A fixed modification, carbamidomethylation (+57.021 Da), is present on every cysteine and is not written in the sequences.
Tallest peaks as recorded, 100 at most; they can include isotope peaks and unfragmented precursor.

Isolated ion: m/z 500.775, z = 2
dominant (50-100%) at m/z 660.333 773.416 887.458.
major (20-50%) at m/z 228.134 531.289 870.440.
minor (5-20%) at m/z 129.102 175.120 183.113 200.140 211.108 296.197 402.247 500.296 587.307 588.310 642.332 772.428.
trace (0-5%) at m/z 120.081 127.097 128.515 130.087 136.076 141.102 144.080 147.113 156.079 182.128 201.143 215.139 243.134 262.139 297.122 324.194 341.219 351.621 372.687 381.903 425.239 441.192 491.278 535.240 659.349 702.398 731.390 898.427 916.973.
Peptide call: INLEENLR (high)
Calculated monoisotopic mass: 999.5349 Da
Bond coverage: 6 of 7
Measured neutral mass: 999.535 Da
Fragment ions: 175.120 y1 +R, 402.247 y3 +NL, 531.289 y4 +E, 660.333 y5 +E, 773.416 y6 +L, 887.458 y7 +N, 228.134 b2 +IN, 341.219 b3 +L, 870.440 y7-NH3, 211.108 b2-NH3, 324.194 b3-NH3, 200.140 a2, 215.139 LE-CO internal, 243.134 LE internal, 201.143 a2 M+1

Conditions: The study covers Spodoptera frugiperda and Trichoplusia ni. Recorded for this sample: strain: High Five; material: cells; extract: tryptic peptides, high pH reversed-phase prefractionated; method: MaxQuant Andromeda peak list, HCD FTMS. The protease used was trypsin. Note that fragments of known charge are reported as if singly charged.